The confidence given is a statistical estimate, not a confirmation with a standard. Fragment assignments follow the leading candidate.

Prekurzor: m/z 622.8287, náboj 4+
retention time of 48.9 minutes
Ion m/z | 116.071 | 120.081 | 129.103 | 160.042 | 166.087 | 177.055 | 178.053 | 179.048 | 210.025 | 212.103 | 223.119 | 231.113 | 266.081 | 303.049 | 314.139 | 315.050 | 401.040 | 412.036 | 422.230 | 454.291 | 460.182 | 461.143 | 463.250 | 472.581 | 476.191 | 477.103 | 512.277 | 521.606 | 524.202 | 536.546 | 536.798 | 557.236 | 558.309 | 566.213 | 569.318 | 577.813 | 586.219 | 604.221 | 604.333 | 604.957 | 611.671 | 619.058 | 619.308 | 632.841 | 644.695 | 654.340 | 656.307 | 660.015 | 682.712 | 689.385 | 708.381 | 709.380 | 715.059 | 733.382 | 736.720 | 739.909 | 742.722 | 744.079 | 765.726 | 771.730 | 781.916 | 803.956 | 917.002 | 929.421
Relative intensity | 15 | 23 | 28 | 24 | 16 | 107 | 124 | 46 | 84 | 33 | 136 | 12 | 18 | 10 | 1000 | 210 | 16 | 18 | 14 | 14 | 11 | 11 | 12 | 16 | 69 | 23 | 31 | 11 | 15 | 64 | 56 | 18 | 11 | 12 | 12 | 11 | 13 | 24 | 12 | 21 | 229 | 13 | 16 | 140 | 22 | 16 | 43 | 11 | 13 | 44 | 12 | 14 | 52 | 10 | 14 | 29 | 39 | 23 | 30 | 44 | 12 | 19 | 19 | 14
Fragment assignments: y11^2+ at 604.333, y12^2+ at 632.841, y12^3+ at 422.230, y13^2+ at 689.385, y14^2+ at 739.909, y15^2+ at 803.956, y17^2+ at 917.002, y17^3+ at 611.671, y18^3+ at 644.695, y19^3+ at 682.712, y20^3+ at 715.059, y20^4+ at 536.546, y21^3+ at 744.079, y21^4+ at 558.309, b5 at 557.236, b6 at 656.307, a2 at 231.113, immonium F at 120.081, y20^4+ 13C at 536.798
Putative peptide: [-17.0265]-QFSPNVPEKTLGASGRYEGKIAR 0.90
Modified residues: cyclisation to pyroglutamate on the N-terminus | Elemental formula: C110H174N32O34 | Theoretical neutral mass: 2487.2870 Da | Taxon: Homo sapiens | Order taken from the database: Q1-F2, P7-E8, A13-R23

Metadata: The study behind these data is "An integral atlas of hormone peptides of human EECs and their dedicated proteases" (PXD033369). organism=Homo sapiens. The sample: genotype: CPE knockout. Protease digestion: not performed. Source instrument: Orbitrap Exploris 480.